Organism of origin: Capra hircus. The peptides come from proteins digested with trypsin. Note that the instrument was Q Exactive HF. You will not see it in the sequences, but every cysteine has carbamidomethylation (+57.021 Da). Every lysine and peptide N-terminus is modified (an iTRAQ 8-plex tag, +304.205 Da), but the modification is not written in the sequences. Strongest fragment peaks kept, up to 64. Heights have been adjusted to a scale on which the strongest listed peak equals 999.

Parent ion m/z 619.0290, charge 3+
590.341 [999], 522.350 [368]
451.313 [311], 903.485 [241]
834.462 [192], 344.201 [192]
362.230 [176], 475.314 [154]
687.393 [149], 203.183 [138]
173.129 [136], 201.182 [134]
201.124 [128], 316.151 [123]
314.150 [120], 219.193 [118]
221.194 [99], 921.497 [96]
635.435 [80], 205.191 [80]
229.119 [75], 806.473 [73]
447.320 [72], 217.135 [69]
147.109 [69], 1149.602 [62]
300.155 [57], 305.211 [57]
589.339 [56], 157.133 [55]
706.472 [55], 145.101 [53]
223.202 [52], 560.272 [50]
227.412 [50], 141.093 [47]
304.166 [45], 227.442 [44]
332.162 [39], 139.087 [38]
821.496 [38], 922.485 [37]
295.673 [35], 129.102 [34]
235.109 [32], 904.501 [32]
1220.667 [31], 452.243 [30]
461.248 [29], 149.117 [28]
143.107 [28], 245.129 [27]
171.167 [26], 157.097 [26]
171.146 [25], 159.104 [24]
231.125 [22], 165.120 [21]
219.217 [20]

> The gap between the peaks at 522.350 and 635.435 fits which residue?
The residue mass of leucine or isoleucine (L/I) is 113.084, which matches the gap of 113.085.

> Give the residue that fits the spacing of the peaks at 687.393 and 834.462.
A gap of 147.069 fits phenylalanine (F), residue mass 147.068.

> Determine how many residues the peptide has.
Peptide length = 12 residues.

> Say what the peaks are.
173.129 internal-SL-CO
201.124 internal-SL
229.119 internal-ID
245.129 internal-PF
300.155 internal-LDA
305.211 whole tag
362.230 b1
447.320 a2
451.313 y1
475.314 b2
522.350 y2
560.272 internal-PFSLD
590.341 b3
635.435 y3
687.393 b4
706.472 y4
821.496 y5
834.462 b5
903.485 b6-H2O
921.497 b6
1149.602 b8

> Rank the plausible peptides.
1. GIDPFSLDALAK (99%)

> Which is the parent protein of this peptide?
Chaperonin containing TCP1 subunit 6B (CCT6B, A0A8C2RSI0), residues 296 to 307 (other genes whose proteins hold it: 3).